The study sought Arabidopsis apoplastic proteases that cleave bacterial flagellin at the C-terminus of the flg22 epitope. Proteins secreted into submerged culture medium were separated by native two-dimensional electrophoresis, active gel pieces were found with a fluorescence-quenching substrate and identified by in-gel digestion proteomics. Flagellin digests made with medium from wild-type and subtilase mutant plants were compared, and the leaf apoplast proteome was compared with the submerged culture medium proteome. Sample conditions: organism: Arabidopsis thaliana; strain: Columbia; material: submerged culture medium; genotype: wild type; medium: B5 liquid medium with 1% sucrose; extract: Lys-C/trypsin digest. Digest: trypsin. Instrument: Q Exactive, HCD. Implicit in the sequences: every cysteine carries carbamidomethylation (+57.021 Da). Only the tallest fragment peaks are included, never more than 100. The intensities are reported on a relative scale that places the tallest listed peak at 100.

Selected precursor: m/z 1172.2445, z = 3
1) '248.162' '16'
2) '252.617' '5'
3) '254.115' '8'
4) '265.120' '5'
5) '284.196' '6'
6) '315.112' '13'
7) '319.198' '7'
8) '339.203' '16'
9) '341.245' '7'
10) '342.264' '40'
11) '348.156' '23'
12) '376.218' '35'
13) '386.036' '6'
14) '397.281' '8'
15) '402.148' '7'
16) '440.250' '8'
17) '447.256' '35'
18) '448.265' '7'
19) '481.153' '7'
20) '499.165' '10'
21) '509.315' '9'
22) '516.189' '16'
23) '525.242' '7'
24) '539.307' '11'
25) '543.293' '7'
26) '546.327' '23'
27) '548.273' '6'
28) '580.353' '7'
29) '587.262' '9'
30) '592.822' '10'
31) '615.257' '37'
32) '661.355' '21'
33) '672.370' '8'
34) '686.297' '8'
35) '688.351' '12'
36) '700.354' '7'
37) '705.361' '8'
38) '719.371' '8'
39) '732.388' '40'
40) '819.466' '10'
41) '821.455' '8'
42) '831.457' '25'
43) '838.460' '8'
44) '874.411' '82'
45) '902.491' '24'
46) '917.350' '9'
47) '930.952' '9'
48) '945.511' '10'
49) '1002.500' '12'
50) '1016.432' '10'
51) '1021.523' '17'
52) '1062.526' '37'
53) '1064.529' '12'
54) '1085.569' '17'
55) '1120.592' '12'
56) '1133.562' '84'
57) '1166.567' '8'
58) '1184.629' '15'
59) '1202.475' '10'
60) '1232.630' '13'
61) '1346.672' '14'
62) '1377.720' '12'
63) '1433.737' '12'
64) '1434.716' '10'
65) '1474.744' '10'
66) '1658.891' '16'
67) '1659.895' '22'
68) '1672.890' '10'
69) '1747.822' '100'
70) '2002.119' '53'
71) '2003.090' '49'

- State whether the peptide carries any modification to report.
  None.

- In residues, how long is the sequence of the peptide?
  Residues: 35.

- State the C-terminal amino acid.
  Lysine, i.e. K.

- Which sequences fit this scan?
  YTTPLQGLAGTVSTTYLPGCSNVACAVADVAGATK (prob. 0.99)

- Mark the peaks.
  y2 (248.162), y3 (319.198), y4 (376.218), y5 (447.256), y6 (546.327), y7 (661.355), y8 (732.388), y9 (831.457), y10 (902.491), y11 (1062.526), y12 (1133.562), y13 (1232.630), y14 (1346.672), y18 (1747.822), y18++ (874.411), y19++ (930.952), b2 (265.120), b9 (945.511), b3-H2O (348.156), b11-H2O (1085.569), b12-H2O (1184.629), b15-NH3 (1474.744), precursor-NH3+++ (1166.567), int. PGC (315.112), int. PLQ (339.203), int. PGCS (402.148), int. TPLQ (440.250), int. PGCSN (516.189), int. PGCSNV (615.257)

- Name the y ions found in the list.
  y2, y3, y4, y5, y6, y7, y8, y9, y10, y11, y12, y13, y14, y18 and y19.

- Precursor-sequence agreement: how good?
  Since the calculated m/z is 1172.2446, the error works out to -0.1 ppm.

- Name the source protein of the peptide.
  Beta-D-xylosidase 4 (BXL4, Q9FLG1, Arabidopsis thaliana), residues 457 to 491 (other genes whose proteins hold it: 3).